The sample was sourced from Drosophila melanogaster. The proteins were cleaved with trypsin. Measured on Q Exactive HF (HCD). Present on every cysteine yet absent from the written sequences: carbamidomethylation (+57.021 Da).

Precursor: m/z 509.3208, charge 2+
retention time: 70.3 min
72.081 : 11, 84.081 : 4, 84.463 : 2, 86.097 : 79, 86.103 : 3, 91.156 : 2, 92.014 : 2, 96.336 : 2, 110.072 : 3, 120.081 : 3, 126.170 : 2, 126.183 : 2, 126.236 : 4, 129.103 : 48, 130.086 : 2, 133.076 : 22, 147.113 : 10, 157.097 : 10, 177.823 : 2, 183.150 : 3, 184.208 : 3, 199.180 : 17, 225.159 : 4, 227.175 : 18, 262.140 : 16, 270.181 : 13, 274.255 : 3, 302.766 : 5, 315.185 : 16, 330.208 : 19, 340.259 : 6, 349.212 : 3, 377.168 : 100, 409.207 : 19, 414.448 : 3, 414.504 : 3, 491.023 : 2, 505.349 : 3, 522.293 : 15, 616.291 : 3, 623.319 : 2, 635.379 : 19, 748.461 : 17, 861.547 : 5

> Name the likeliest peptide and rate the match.
#1 GVILLIFDK, probability 99%

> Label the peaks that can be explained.
- y1, 147.113
- y2, 262.140
- y3, 409.207
- y4, 522.293
- y5, 635.379
- y6, 748.461
- y7, 861.547
- b2, 157.097
- b3, 270.181
- y1-NH3, 130.086
- a2, 129.103
- internal IL-CO, 199.180
- internal IL, 227.175
- internal ILL, 340.259
- imm V, 72.081
- imm K-NH3, 84.081
- imm L/I, 86.097
- imm F, 120.081

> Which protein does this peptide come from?
Eukaryotic translation initiation factor 4 gamma 2 (dNAT1, Q5KTT4), residues 591 to 599 (other genes whose proteins hold it: 1).

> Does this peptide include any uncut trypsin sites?
Missed cleavages: none.